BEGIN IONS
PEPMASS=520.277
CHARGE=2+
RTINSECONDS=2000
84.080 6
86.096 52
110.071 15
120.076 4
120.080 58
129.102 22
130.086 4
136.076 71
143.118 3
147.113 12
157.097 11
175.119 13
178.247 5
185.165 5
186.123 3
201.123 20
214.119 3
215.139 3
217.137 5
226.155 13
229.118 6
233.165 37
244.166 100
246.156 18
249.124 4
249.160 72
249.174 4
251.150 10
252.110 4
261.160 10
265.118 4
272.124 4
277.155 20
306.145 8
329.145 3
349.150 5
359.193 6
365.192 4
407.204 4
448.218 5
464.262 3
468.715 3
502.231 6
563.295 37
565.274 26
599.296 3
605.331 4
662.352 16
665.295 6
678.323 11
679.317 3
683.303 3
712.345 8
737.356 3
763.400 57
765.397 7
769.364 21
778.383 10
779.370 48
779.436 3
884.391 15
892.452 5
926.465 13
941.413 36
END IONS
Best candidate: LYTGFVDPK
Estimated confidence: 99%
Modified residues: none
Cleavages seen: 7 of 8
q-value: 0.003
Neutral mass: 1038.539 Da
Residues whose order the peaks leave open: F5-V6
Peak identities:
  84.080 K-NH3 immonium
  86.096 L/I immonium
  120.080 F immonium
  129.102 y1-H2O
  130.086 y1-NH3
  136.076 Y immonium
  147.113 y1
  226.155 y2-H2O
  244.166 y2
  249.160 a2
  265.118 internal YT
  277.155 b2
  306.145 internal TGF
  359.193 y3
  605.331 y5
  662.352 y6
  763.400 y7
  778.383 b7-H2O
  926.465 y8

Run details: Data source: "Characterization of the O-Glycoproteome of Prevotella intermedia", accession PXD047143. Organism of origin: Prevotella intermedia ATCC 25611 = DSM 20706. Conditions of this sample: strain: ATCC 25611. The digesting enzyme was trypsin. Recorded on Orbitrap Fusion Lumos.